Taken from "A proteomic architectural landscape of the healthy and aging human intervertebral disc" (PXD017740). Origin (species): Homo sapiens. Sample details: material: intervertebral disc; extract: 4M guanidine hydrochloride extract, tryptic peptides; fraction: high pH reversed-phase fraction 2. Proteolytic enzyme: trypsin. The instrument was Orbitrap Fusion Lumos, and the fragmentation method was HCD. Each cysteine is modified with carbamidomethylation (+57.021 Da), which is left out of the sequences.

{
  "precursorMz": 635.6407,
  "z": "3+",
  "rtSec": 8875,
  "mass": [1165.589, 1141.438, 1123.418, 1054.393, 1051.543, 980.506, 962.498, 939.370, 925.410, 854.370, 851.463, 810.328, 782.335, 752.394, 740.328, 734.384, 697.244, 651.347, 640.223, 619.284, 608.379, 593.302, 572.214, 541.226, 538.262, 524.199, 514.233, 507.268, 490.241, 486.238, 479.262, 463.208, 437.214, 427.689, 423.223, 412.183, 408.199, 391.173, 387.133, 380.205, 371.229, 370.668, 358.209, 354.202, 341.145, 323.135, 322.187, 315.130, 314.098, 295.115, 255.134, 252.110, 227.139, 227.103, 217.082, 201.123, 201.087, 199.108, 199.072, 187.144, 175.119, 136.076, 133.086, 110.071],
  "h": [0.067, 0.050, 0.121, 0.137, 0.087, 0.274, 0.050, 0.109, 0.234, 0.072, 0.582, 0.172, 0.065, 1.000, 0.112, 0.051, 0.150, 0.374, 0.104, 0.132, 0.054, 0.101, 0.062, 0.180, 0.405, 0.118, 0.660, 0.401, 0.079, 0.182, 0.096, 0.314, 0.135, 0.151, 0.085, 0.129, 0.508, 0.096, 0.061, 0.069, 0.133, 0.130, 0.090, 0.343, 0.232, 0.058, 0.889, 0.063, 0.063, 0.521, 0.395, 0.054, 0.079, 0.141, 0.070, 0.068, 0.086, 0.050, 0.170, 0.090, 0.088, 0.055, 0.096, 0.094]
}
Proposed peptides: {"(+26)-IDVCPENAEVTLTDFR": "high, 85%", "something unlisted": "very low, 15%"}
Precursor error: +0.9 ppm
Bonds covered: 13 of 15
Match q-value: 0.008
Order not shown by the fragments: I1-D2, P5-E6
Peak assignments:
175.119 → y1
322.187 → y2
437.214 → y3
538.262 → y4
651.347 → y5
752.394 → y6
851.463 → y7
980.506 → y8
1051.543 → y9
1165.589 → y10
255.134 → b2
354.202 → b3
514.233 → b4
740.328 → b6
854.370 → b7
925.410 → b8
734.384 → y6-18
962.498 → y8-18
227.139 → a2
486.238 → a4
199.072 → TD-18 internal
199.108 → PE-28 internal
201.087 → AE internal
201.123 → VT internal
217.082 → TD internal
227.103 → PE internal
315.130 → ENA internal
323.135 → PEN-18 internal
341.145 → PEN internal
387.133 → CPE internal
412.183 → PENA internal
541.226 → PENAE internal